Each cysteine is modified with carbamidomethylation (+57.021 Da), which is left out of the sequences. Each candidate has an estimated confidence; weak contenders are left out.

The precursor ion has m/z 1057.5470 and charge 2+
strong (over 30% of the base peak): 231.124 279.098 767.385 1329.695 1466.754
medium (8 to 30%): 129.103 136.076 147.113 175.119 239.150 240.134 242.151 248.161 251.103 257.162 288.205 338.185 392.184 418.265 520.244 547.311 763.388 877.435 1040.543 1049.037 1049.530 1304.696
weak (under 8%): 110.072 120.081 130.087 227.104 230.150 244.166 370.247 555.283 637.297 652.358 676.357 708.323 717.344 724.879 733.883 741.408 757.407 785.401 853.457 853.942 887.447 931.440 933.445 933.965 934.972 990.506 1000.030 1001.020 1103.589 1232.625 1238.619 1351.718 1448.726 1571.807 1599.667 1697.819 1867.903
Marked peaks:
147.113  y1 +K
248.161  y2 +T
418.265  y4 +GI
547.311  y5 +E
676.357  y6 +E
763.388  y7 +S
990.506  y9 +NI
1103.589  y10 +L
1232.625  y11 +E
1329.695  y12 +P
1466.754  y13 +H
733.883  y13++
1000.030  y17++
279.098  b2 +DY
392.184  b3 +I
520.244  b4 +Q
785.401  b6 +KH
1238.619  b10
1351.718  b11 +I
877.435  b15++
933.965  b16++ +I
129.103  y1-H2O
130.087  y1-NH3
230.150  y2-H2O
1448.726  y13-H2O
724.879  y13-H2O++
853.457  y15-NH3++
767.385  b6-H2O
251.103  a2
757.407  a6
1049.037  prec-NH3++
227.104  internal-PE
242.151  internal-IQ
257.162  internal-QK
370.247  internal-IQK
110.072  imm. H
136.076  imm. Y
1049.530  prec-NH3++ isotope
Peptide matches: {"DYIQKHPELNISEEGITK": "confident, 99%"}
PTMs: none
Elemental formula: C93H148N24O32
Monoisotopic mass: 2113.0691 Da
Error: +4.9 ppm
Explained intensity: 74%
Organism: Homo sapiens
Measured neutral mass: 2113.079 Da

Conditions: Sample source (organism): Homo sapiens. Enzyme used for proteolysis: trypsin. Ion dissociation was performed by HCD.